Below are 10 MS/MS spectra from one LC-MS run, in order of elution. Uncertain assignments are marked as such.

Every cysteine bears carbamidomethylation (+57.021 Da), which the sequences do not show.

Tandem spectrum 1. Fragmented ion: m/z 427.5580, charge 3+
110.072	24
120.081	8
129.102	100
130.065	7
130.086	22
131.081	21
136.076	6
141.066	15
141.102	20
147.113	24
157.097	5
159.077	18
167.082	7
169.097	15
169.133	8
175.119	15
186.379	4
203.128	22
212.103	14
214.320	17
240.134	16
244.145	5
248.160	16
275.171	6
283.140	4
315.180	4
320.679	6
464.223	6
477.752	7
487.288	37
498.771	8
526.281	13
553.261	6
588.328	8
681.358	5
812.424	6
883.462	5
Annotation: 147.113: y1; 248.160: y2; 487.288: y5; 244.145: y5(2+); 588.328: y6; 812.424: y8; 883.462: y9; 477.752: y10(2+); 526.281: y11(2+); 159.077: b2; 129.102: y1-H2O; 130.086: y1-NH3; 141.066: b2-H2O; 212.103: b3-H2O; 131.081: a2; 141.102: internal-AP-CO; 169.097: internal-AP; 240.134: internal-APA; 464.223: internal-PAASH; 110.072: Imm-H
Peptide call: ASAPAASHTPAATK (0.99)
Monoisotopic mass: 1279.6521 Da; Explained intensity: 74%; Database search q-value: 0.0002; Residues whose order the peaks leave open: A1-S2, S7-H8, P10-A12

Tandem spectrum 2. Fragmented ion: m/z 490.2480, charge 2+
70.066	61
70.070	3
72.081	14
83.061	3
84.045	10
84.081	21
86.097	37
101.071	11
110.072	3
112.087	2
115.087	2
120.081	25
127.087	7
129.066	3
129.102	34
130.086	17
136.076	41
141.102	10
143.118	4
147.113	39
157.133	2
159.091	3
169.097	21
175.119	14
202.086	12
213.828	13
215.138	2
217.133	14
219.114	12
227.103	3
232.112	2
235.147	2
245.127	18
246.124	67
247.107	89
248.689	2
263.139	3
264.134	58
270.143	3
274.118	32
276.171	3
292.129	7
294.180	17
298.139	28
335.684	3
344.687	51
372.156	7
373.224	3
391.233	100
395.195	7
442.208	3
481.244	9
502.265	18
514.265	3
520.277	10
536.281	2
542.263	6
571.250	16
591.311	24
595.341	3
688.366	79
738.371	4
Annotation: 147.113: y1; 294.180: y2; 391.233: y3; 520.277: y4; 591.311: y5; 688.366: y6; 344.687: y6(2+); 292.129: b2; 129.102: y1-H2O; 130.086: y1-NH3; 276.171: y2-H2O; 373.224: y3-H2O; 502.265: y4-H2O; 335.684: y6-H2O(2+); 274.118: b2-H2O; 372.156: b3-NH3; 442.208: b4-H2O; 571.250: b5-H2O; 101.071: a1; 264.134: a2; 481.244: precursor-H2O(2+); 141.102: internal-PA-CO; 169.097: internal-PA; 217.133: internal-PF-CO; 227.103: internal-EP; 245.127: internal-PF; 298.139: internal-PAE; 395.195: internal-PAEP; 542.263: internal-PAEPF; 70.066: Imm-P; 84.045: Imm-E-H2O; 84.081: Imm-K-NH3; 120.081: Imm-F; 136.076: Imm-Y
Peptide call: QYPAEPFK (0.99)
Monoisotopic mass: 978.4811 Da; Explained intensity: 72%; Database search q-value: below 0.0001; Residues whose order the peaks leave open: Q1-Y2

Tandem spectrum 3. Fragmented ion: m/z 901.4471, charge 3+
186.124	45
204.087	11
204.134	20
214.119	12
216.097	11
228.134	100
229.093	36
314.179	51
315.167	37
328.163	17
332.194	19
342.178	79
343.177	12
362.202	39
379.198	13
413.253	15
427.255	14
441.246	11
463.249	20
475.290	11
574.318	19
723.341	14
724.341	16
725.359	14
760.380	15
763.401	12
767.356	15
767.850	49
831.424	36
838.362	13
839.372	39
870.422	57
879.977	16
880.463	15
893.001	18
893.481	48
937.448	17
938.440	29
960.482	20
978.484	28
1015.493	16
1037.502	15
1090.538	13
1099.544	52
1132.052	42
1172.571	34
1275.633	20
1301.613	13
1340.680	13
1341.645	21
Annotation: 204.134: y2; 332.194: y3; 574.318: y5; 760.380: y7; 831.424: y8; 978.484: y9; 1172.571: y11; 1301.613: y12; 228.134: b2; 342.178: b3; 441.246: b4; 186.124: y2-H2O; 315.167: y3-NH3; 960.482: y9-H2O; 1015.493: y19-NH3(2+); 314.179: a3; 413.253: a4; 214.119: internal-NV; 216.097: internal-SQ; 229.093: internal-NN; 328.163: internal-NNV
Peptide call: INNVSQQGTAM(ox)IKEGHFAADEIQGK (0.90)
Monoisotopic mass: 2701.3130 Da; Explained intensity: 49%; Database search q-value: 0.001; Residues whose order the peaks leave open: I1-N2, S5-K13, G15-H16, A19-D20, E21-I22, G24-K25

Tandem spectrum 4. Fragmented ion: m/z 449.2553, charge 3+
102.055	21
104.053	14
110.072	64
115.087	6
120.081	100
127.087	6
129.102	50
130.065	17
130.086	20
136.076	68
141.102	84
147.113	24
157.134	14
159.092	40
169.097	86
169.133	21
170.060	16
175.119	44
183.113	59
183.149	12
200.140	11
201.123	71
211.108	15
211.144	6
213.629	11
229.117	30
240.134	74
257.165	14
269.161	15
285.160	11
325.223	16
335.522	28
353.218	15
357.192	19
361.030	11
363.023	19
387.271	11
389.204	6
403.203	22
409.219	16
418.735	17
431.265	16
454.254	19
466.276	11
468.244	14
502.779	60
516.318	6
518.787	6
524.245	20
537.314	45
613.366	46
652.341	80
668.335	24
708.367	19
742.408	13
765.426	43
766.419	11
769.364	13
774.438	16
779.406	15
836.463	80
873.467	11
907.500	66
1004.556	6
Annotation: 147.113: y1; 466.276: y3; 537.314: y4; 269.161: y4(2+); 652.341: y5; 765.426: y6; 836.463: y7; 418.735: y7(2+); 907.500: y8; 454.254: y8(2+); 1004.556: y9; 502.779: y9(2+); 335.522: y9(3+); 229.117: b2; 129.102: y1-H2O; 130.086: y1-NH3; 211.108: b2-H2O; 102.055: a1; 201.123: a2; 240.134: internal-PAA; 353.218: internal-IPAA; 468.244: internal-PAAID; 136.076: Imm-Y
Peptide call: EVIPAAIDAYRK (0.99)
Monoisotopic mass: 1344.7402 Da; Explained intensity: 47%; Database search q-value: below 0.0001; Residues whose order the peaks leave open: E1-V2, Y10-R11

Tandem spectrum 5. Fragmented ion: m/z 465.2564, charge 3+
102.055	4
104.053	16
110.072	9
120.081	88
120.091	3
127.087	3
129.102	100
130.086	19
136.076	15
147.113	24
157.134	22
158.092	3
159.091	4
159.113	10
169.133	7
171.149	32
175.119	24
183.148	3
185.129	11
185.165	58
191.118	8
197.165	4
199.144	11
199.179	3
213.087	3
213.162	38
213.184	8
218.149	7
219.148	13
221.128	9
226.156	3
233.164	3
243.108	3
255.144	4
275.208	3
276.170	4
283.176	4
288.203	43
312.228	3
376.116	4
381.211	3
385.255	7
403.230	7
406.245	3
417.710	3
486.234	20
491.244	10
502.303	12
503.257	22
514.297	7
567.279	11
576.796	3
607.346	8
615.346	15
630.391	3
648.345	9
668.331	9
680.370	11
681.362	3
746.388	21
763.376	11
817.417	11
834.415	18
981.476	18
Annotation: 175.119: y1; 288.203: y2; 403.230: y3; 502.303: y4; 630.391: y5; 576.796: y9(2+); 158.092: y1-NH3; 376.116: internal-MED; 102.055: Imm-E; 104.053: Imm-M; 120.081: Imm-F
Peptide call: KIMEDFKVDLR (0.99)
Monoisotopic mass: 1392.7435 Da; Explained intensity: 23%; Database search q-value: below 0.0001; Residues whose order the peaks leave open: K1-I2, M3-F6

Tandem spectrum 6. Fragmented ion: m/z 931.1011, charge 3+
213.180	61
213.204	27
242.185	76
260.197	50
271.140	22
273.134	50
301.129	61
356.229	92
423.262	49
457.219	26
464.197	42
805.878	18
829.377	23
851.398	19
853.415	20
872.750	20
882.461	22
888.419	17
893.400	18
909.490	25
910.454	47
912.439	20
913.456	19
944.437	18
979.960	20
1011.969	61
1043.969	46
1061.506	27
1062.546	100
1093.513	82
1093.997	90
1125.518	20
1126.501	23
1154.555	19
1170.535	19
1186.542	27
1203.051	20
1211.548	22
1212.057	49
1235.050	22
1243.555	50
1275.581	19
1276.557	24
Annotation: 260.197: y2; 423.262: y3; 1043.969: y17(2+); 1125.518: y18(2+); 1275.581: y20(2+); 242.185: b2; 356.229: b3; 888.419: b14(2+); 1011.969: y17-CH4SO(2+); 1243.555: y20-CH4SO(2+); 464.197: internal-NWY
Peptide call: IKNWYAEHTSM(ox)LREDAM(ox)MEYLK (0.35); alternatively IKNWYAEHTSMLREDAM(ox)M(ox)EYLK (0.30); alternatively IKNWYAEHTSM(ox)LREDAMM(ox)EYLK (0.25)
These differ only in where the modification sits.

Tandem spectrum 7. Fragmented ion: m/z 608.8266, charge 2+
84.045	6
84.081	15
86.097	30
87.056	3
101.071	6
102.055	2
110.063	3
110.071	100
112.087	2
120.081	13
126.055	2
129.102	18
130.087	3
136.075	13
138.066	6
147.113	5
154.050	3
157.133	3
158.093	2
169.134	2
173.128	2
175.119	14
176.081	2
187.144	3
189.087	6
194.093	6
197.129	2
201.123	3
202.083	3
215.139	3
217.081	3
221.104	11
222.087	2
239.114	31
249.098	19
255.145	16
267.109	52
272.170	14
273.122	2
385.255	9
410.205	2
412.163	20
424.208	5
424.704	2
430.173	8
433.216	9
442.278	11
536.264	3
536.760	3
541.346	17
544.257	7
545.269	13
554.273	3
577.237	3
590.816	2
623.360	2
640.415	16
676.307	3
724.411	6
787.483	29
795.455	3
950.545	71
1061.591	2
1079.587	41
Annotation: 175.119: y1; 272.170: y2; 385.255: y3; 442.278: y4; 541.346: y5; 640.415: y6; 787.483: y7; 950.545: y8; 1079.587: y9; 267.109: b2; 430.173: b3; 577.237: b4; 676.307: b5; 158.093: y1-NH3; 255.145: y2-NH3; 249.098: b2-H2O; 412.163: b3-H2O; 239.114: a2; 410.205: internal-YFV; 84.045: Imm-E-H2O; 86.097: Imm-L/I; 102.055: Imm-E; 110.071: Imm-H; 112.087: Imm-R-NH3; 120.081: Imm-F; 136.075: Imm-Y
Peptide call: HEYFVVGIPR (0.99)
Monoisotopic mass: 1215.6400 Da; Explained intensity: 75%; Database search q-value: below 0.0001; Residues whose order the peaks leave open: none

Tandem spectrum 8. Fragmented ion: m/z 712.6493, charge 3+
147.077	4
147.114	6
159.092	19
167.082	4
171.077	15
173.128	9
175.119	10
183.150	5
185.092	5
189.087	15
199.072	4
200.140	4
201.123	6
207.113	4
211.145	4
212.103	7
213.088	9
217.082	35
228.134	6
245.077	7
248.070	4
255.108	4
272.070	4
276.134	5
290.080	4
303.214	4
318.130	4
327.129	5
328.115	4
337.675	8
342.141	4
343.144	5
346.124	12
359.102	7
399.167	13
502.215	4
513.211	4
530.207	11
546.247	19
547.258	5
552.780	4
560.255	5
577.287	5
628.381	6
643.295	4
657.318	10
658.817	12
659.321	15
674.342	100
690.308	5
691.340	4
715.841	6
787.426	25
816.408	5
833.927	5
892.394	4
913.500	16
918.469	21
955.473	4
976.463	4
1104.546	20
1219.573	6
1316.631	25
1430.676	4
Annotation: 147.114: y1; 303.214: y2; 577.287: y4; 674.342: y5; 337.675: y5(2+); 787.426: y6; 918.469: y7; 1104.546: y8; 552.780: y8(2+); 1219.573: y9; 1316.631: y10; 658.817: y10(2+); 1430.676: y11; 715.841: y11(2+); 217.082: b2; 346.124: b3; 657.318: y5-NH3; 199.072: b2-H2O; 328.115: b3-H2O; 189.087: a2; 318.130: a3; 173.128: internal-SL-CO; 183.150: internal-IP-CO; 185.092: internal-PD-CO; 200.140: internal-LN-CO; 201.123: internal-SL; 211.145: internal-IP; 212.103: internal-NP; 213.088: internal-PD; 228.134: internal-LN; 245.077: internal-DE; 248.070: internal-CS; 272.070: internal-EC-H2O; 290.080: internal-EC; 327.129: internal-NPD; 399.167: internal-PDW; 513.211: internal-NPDW; 530.207: internal-PDWM; 643.295: internal-PDWMI; 159.092: Imm-W; 659.321: y10(2+) iso1
Peptide call: TDECSLNPDWMIPNCRK (0.99)
Monoisotopic mass: 2134.9234 Da; Explained intensity: 77%; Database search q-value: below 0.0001; Residues whose order the peaks leave open: T1-D2, C4-L6, N14-C15

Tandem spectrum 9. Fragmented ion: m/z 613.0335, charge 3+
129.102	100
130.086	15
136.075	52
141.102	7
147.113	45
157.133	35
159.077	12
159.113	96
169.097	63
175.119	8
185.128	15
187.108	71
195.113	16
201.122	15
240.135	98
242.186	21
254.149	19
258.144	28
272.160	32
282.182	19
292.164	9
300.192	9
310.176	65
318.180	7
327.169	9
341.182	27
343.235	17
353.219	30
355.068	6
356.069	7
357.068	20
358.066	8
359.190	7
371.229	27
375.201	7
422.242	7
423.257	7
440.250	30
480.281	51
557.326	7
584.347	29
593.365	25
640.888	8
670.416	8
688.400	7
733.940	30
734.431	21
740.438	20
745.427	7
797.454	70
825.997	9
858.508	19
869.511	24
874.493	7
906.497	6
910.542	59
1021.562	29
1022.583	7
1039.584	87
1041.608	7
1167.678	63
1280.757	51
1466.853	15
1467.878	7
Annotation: 147.113: y1; 310.176: y2; 423.257: y3; 480.281: y4; 593.365: y5; 740.438: y6; 797.454: y7; 910.542: y8; 1039.584: y9; 1167.678: y10; 584.347: y10(2+); 1280.757: y11; 640.888: y11(2+); 1466.853: y13; 733.940: y13(2+); 825.997: y15(2+); 869.511: y16(2+); 187.108: b2; 258.144: b3; 371.229: b4; 557.326: b6; 670.416: b7; 129.102: y1-H2O; 130.086: y1-NH3; 292.164: y2-H2O; 1021.562: y9-H2O; 169.097: b2-H2O; 240.135: b3-H2O; 353.219: b4-H2O; 440.250: b5-H2O; 159.113: a2; 343.235: a4; 157.133: internal-AI-CO; 159.077: internal-SA; 185.128: internal-AI; 201.122: internal-IS; 242.186: internal-IK; 254.149: internal-SAI-H2O; 272.160: internal-SAI; 282.182: internal-ISV-H2O; 300.192: internal-ISV; 318.180: internal-LGF; 359.190: internal-SAIS; 375.201: internal-GFLG; 136.075: Imm-Y
Peptide call: VSAISVIKELGFLGLYK (0.99)
Monoisotopic mass: 1836.0761 Da; Explained intensity: 88%; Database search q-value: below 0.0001; Residues whose order the peaks leave open: S5-V6

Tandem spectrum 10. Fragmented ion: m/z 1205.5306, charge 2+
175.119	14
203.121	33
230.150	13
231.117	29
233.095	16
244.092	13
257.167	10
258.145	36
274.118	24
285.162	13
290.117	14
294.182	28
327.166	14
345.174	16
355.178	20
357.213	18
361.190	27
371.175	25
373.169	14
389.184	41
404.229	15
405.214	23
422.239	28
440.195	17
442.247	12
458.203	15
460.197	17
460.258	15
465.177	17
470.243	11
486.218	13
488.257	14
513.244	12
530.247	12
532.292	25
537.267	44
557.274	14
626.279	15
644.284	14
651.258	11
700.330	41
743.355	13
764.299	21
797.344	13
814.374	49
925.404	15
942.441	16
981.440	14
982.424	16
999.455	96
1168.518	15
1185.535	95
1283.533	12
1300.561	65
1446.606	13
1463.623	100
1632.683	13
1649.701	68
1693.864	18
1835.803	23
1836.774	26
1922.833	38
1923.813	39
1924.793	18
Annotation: 294.182: y2; 422.239: y3; 537.267: y4; 700.330: y5; 814.374: y6; 942.441: y7; 999.455: y8; 1185.535: y9; 1300.561: y10; 1463.623: y11; 1649.701: y12; 231.117: b2; 389.184: b4; 488.257: b5; 404.229: y3-H2O; 405.214: y3-NH3; 797.344: y6-NH3; 925.404: y7-NH3; 981.440: y8-H2O; 982.424: y8-NH3; 1283.533: y10-NH3; 1446.606: y11-NH3; 1632.683: y12-NH3; 371.175: b4-H2O; 470.243: b5-H2O; 557.274: b6-H2O; 743.355: b7-H2O; 203.121: a2; 361.190: a4; 460.258: a5; 233.095: internal-MT; 244.092: internal-DQ; 258.145: internal-TGV; 274.118: internal-SW; 290.117: internal-MTG; 345.174: internal-WW-CO; 373.169: internal-WW; 460.197: internal-SWW; 465.177: internal-WYD; 651.258: internal-WWYD
Peptide call: VMTGVSWWYDWGQNYDQFK (0.99)
Monoisotopic mass: 2409.0525 Da; Explained intensity: 73%; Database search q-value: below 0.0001; Residues whose order the peaks leave open: V1-M2, T3-G4, S6-W7, F18-K19

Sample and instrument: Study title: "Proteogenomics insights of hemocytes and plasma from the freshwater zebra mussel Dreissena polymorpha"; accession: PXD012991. Species: Dreissena polymorpha. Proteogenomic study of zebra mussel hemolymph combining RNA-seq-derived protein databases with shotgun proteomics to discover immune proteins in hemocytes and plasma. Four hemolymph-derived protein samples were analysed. Protease for the digest: trypsin. Mass spectrometer: Q Exactive.